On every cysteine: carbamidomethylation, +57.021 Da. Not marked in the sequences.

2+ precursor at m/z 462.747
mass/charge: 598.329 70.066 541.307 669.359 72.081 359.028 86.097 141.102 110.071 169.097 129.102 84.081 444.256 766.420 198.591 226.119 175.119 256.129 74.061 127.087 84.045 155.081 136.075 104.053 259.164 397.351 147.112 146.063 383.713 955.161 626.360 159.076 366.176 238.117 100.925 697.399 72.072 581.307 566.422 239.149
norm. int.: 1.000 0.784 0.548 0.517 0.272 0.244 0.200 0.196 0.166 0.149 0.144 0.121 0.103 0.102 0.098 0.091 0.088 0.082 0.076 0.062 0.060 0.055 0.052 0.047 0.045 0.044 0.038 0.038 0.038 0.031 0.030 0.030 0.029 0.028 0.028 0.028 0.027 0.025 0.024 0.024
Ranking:
#1 [+42.0106]-NVQEHKK [80%]
#2 none of these [20%]
Annotation:
| m/z | ion |
|---|---|
| 72.08 | immonium V |
| 84.05 | immonium E-H2O |
| 84.08 | immonium K-NH3 |
| 110.07 | immonium H |
| 129.10 | y1-H2O |
| 147.11 | y1 |
| 238.12 | b2-H2O |
| 256.13 | b2 |
| 366.18 | b3-H2O |
| 541.31 | y4 |
| 669.36 | y5 |

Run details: Species sampled: Schistosoma mansoni. Protease used: trypsin. The data come from Q Exactive HF.